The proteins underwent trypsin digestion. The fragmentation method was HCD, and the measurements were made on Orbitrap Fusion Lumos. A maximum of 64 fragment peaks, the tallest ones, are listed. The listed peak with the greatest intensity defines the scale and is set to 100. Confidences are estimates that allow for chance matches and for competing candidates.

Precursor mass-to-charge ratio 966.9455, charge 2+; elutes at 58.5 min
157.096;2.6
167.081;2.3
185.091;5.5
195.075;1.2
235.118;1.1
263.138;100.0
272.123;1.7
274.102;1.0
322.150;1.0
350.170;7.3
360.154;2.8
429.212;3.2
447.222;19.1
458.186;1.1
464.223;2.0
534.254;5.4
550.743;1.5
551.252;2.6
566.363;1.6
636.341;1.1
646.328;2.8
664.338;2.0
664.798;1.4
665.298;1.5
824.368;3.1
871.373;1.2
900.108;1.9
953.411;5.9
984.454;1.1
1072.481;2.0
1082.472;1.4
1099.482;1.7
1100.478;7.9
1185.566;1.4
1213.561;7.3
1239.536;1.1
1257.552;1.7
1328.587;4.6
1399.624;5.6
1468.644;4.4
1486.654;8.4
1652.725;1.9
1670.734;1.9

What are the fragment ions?
263.138	y2+
350.170	y3+
447.222	y4+
534.254	y5+
464.223	b5+
551.252	b6+
664.338	b7+
824.368	b8+
953.411	b9+
1100.478	b10+
550.743	b10++
1213.561	b11+
1328.587	b12+
664.798	b12++
1399.624	b13+
1486.654	b14+
1670.734	b16+
429.212	y4-H2O+
646.328	b7-H2O+
1082.472	b10-H2O+
1468.644	b14-H2O+
1652.725	b16-H2O+
636.341	a7+
1072.481	a10+
1185.566	a11+
157.096	int SP-CO
167.081	int SP-H2O
185.091	int SP
235.118	int PH
272.123	int SPS
274.102	int DAS
322.150	int SPH
665.298	b12++ M+1

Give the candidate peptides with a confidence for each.
AASPHSLC(+57.02)EFIDASPSPF
Confidence: high, 99%
Other candidates: none in contention

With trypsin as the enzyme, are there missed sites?
None were missed.

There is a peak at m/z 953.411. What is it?
The ion b9+ gives the peak at m/z 953.411; it corresponds to the first 9 residues (AASPHSLCE), charge 1+.

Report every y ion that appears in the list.
y2, y3, y4 and y5.